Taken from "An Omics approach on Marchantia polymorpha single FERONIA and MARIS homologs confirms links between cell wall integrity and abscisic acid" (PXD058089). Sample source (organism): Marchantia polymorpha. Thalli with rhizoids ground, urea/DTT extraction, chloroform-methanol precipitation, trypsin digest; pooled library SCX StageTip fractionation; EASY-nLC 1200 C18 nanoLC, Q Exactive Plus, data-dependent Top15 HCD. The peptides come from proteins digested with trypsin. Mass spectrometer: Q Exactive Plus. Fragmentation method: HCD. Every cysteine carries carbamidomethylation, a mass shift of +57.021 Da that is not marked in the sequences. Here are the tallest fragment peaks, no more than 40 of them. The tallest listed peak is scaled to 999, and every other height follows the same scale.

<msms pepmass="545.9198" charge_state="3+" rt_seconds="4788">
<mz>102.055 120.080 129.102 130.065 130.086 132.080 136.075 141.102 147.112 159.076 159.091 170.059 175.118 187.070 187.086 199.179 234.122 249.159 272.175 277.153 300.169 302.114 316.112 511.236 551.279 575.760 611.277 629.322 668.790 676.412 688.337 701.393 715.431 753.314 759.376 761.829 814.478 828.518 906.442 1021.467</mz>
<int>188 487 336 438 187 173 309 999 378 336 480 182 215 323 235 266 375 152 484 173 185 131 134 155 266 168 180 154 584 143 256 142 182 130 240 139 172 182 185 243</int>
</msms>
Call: LWDAEDFAHFQEK
Chance of being right: 0.99
Modified residues: none | Formula: C76H102N18O23 | Monoisotopic mass: 1634.7365 Da | Precursor mass error: +0.6 ppm | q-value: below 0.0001
Identified fragments:
* 147.112 = y1
* 551.279 = y4
* 688.337 = y5
* 759.376 = y6
* 906.442 = y7
* 1021.467 = y8
* 511.236 = y8(2+)
* 575.760 = y9(2+)
* 611.277 = y10(2+)
* 668.790 = y11(2+)
* 761.829 = y12(2+)
* 300.169 = b2
* 129.102 = y1-H2O
* 130.086 = y1-NH3
* 753.314 = y12-NH3(2+)
* 272.175 = a2
* 159.076 = int(DA-CO)
* 187.070 = int(DA)
* 302.114 = int(WD)
* 316.112 = int(DAE)
* 102.055 = Imm-E
* 120.080 = Imm-F
* 159.091 = Imm-W